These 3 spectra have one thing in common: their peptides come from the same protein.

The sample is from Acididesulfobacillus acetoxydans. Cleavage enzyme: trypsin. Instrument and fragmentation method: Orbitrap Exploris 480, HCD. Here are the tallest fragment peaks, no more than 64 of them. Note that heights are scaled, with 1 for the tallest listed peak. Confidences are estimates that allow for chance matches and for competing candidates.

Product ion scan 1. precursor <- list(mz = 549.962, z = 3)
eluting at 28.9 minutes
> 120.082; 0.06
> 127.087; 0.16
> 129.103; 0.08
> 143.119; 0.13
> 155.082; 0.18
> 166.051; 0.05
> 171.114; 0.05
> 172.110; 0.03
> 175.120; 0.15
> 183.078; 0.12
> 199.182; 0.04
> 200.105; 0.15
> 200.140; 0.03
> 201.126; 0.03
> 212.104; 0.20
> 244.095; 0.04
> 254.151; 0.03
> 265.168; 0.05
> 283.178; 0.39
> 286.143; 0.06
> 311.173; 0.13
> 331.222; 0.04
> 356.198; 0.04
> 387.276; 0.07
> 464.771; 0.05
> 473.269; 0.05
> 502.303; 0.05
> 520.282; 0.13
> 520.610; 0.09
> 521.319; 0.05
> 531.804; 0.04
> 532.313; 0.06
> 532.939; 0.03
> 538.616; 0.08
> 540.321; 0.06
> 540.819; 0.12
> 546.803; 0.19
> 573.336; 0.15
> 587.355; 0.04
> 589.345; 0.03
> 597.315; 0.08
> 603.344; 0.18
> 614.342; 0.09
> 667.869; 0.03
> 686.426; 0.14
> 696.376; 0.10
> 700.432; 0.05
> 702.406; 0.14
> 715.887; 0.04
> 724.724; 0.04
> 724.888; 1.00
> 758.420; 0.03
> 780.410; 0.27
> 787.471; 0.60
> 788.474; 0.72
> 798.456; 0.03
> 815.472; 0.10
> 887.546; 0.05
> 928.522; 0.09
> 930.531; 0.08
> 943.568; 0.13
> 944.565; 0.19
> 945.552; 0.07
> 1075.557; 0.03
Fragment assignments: 175.120 y1 +R, 331.222 y2 +R, 614.342 y5 +PGE, 798.456 y7 +AL, 473.269 y8++ +F, 546.803 y9++ +F, 603.344 y10++ +I, 667.869 y11++ +E, 696.376 y12++ +G, 724.888 y13++ +G, 200.105 b2 +AQ, 597.315 y5-NH3, 1075.557 y9-NH3, 715.887 y13-H2O++, 780.410 y14-NH3++, 183.078 b2-NH3, 172.110 a2, 244.095 internal-GGE, 120.082 imm(F)
Match: AQGGEIFFALPGERR [firm]
Likely interfering peptide: GPGVTIADVLR (2+, m/z 549.32): 155.082 b2, 212.104 b3, 311.173 b4, 387.276 y3, 502.303 y4, 573.336 y5, 686.426 y6, 787.471 y7, 943.568 y9

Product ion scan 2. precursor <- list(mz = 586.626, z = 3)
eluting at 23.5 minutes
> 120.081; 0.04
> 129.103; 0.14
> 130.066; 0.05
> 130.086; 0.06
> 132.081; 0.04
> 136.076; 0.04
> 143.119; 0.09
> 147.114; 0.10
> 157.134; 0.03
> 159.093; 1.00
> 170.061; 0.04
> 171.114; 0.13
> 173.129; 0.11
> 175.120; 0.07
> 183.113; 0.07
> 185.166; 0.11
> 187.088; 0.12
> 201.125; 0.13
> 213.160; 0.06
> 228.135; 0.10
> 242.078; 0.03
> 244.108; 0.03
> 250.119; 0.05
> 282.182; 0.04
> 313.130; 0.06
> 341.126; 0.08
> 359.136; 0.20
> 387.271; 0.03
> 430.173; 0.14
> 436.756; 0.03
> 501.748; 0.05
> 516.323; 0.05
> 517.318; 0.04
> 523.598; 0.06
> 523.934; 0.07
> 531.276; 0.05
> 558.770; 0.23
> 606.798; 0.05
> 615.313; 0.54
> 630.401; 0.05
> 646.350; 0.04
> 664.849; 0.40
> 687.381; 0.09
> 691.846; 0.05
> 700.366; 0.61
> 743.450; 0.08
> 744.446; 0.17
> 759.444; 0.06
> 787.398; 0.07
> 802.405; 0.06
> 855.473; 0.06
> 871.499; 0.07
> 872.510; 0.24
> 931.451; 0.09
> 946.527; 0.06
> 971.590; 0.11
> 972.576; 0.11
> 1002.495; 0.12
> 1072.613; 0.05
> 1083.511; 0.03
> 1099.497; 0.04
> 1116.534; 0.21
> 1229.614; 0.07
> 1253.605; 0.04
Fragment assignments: 147.114 y1 +K, 531.276 y5, 687.381 y6 +R, 802.405 y7 +D, 931.451 y8 +E, 1002.495 y9 +A, 501.748 y9++, 1116.534 y10 +N, 558.770 y10++, 1229.614 y11 +L, 615.313 y11++, 664.849 y12++ +V, 700.366 y13++ +A, 359.136 b3 +DGW, 430.173 b4 +A, 129.103 y1-H2O, 130.086 y1-NH3, 130.066 y2-NH3++, 1099.497 y10-NH3, 606.798 y11-NH3++, 691.846 y13-NH3++, 341.126 b3-H2O, 143.119 internal-AV-CO, 171.114 internal-AV, 185.166 internal-VL-CO, 213.160 internal-VL, 228.135 internal-LN, 244.108 internal-GW, 159.093 imm(W)
Match: DGWAVLNAEDRPSAEK [firm]

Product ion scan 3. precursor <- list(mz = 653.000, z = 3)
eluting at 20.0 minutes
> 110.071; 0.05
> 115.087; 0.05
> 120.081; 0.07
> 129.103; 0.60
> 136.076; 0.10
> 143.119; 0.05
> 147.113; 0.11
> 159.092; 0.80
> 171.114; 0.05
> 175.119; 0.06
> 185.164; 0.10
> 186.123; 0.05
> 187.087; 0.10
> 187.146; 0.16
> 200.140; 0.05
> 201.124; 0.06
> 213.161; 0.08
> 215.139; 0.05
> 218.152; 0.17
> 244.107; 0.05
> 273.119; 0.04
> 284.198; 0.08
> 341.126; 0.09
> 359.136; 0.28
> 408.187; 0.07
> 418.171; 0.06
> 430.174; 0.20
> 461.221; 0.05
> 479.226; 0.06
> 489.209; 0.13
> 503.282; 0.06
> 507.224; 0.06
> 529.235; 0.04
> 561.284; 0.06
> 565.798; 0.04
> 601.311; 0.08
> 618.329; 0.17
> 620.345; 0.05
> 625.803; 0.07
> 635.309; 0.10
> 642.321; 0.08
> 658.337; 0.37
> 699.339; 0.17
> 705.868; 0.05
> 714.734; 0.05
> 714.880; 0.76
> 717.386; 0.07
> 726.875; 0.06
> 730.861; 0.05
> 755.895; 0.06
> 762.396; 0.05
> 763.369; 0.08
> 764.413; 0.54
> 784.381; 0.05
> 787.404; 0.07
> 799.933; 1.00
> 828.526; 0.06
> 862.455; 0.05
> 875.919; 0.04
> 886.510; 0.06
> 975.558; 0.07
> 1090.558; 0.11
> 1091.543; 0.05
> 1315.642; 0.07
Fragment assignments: 147.113 y1 +K, 218.152 y2 +A, 886.510 y8, 565.798 y10++ +ED, 601.311 y11++ +A, 1315.642 y12 +N, 658.337 y12++, 714.880 y13++ +L, 764.413 y14++ +V, 799.933 y15++ +A, 359.136 b3 +DGW, 430.174 b4 +A, 529.235 b5 +V, 642.321 b6 +L, 129.103 y1-H2O, 200.140 y2-H2O, 201.124 y2-NH3, 705.868 y13-H2O++, 755.895 y14-NH3++, 341.126 b3-H2O, 143.119 internal-AV-CO, 171.114 internal-AV, 185.164 internal-VL-CO, 213.161 internal-VL, 244.107 internal-GW, 284.198 internal-AVL, 159.092 imm(W)
Match: DGWAVLNAEDRPSAEKAK [firm]

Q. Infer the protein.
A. UDP-N-acetylmuramoyl-tripeptide--D-alanyl-D-alanine ligase (murF, A0A8S0WHS8).

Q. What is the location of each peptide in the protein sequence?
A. AQGGEIFFALPGERR (33-47), DGWAVLNAEDRPSAEK (226-241), DGWAVLNAEDRPSAEKAK (226-243).

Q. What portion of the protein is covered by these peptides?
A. 7% of the sequence (33 out of 478 residues).